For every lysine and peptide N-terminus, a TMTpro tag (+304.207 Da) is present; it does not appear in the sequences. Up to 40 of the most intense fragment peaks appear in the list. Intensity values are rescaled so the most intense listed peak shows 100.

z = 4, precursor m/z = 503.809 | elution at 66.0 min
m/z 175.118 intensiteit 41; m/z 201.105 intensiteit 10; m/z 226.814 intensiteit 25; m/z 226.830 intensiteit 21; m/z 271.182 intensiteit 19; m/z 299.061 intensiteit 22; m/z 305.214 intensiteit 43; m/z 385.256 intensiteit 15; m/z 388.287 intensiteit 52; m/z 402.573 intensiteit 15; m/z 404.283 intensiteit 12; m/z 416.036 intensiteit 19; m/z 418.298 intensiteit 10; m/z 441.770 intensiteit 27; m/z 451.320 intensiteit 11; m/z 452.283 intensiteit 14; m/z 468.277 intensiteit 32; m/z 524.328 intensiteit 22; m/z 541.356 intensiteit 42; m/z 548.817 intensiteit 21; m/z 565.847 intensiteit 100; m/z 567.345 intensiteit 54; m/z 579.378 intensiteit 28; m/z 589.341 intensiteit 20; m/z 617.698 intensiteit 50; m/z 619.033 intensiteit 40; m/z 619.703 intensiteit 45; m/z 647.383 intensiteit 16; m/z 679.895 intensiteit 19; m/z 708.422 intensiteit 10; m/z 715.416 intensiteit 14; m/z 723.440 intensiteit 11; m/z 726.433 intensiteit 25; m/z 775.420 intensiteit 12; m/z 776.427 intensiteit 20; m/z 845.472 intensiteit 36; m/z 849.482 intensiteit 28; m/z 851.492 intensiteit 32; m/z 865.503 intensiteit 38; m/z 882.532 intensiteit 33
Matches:
  YVMKPMLPIRR [99%]
Formula: C80[13C]14H160N20[15N]4O19S2
Monoisotopic mass: 2011.2084 Da
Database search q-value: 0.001
Precursor neutral mass: 2011.207 Da
Peak labels:
m/z 175.118 intensiteit 41 y(1); m/z 201.105 intensiteit 10 none; m/z 226.814 intensiteit 25 none; m/z 226.830 intensiteit 21 none; m/z 271.182 intensiteit 19 y(4)^2; m/z 299.061 intensiteit 22 none; m/z 305.214 intensiteit 43 cleaved tag; m/z 385.256 intensiteit 15 none; m/z 388.287 intensiteit 52 none; m/z 402.573 intensiteit 15 none; m/z 404.283 intensiteit 12 none; m/z 416.036 intensiteit 19 none; m/z 418.298 intensiteit 10 none; m/z 441.770 intensiteit 27 y(7)^2; m/z 451.320 intensiteit 11 none; m/z 452.283 intensiteit 14 none; m/z 468.277 intensiteit 32 b(1); m/z 524.328 intensiteit 22 y(4)-NH3; m/z 541.356 intensiteit 42 y(4); m/z 548.817 intensiteit 21 none; m/z 565.847 intensiteit 100 b(4)^2; m/z 567.345 intensiteit 54 b(2); m/z 579.378 intensiteit 28 none; m/z 589.341 intensiteit 20 none; m/z 617.698 intensiteit 50 none; m/z 619.033 intensiteit 40 none; m/z 619.703 intensiteit 45 none; m/z 647.383 intensiteit 16 none; m/z 679.895 intensiteit 19 b(6)^2; m/z 708.422 intensiteit 10 internal-PMLPIR; m/z 715.416 intensiteit 14 none; m/z 723.440 intensiteit 11 y(9)^2; m/z 726.433 intensiteit 25 none; m/z 775.420 intensiteit 12 none; m/z 776.427 intensiteit 20 none; m/z 845.472 intensiteit 36 none; m/z 849.482 intensiteit 28 none; m/z 851.492 intensiteit 32 none; m/z 865.503 intensiteit 38 y(7)-NH3; m/z 882.532 intensiteit 33 y(7)

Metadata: Protease: trypsin. Measurements were performed with Orbitrap Fusion Lumos as the instrument.